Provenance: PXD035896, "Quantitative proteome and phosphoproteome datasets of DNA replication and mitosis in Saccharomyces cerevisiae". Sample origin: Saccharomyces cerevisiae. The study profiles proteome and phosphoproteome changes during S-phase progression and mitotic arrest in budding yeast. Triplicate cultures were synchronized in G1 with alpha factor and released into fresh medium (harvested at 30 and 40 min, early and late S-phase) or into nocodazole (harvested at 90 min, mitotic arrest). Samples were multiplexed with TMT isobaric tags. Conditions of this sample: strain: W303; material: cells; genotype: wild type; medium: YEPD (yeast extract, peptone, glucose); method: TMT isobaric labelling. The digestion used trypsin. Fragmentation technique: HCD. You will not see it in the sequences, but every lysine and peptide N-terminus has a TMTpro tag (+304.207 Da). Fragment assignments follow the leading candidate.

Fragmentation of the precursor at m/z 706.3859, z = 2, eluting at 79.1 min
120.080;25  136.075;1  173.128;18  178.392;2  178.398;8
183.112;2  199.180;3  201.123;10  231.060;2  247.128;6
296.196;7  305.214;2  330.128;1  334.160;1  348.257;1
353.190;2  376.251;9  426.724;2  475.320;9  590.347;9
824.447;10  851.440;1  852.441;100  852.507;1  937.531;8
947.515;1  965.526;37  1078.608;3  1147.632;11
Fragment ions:
mz,ion
852.441,b5
965.526,b6
120.080,imm. F
173.128,internal-IS-CO
1147.632,b8-H2O
201.123,internal-IS
824.447,a5
475.320,b2
590.347,b3
376.251,b1
937.531,a6
247.128,y2
1078.608,b7
183.112,internal-IS-H2O
305.214,tag ion
231.060,internal-DD
334.160,y3
330.128,internal-VDD
348.257,a1
947.515,b6-H2O
Best hit: AVDDFLISLD, uncertain; or AVDDFLLSLD, uncertain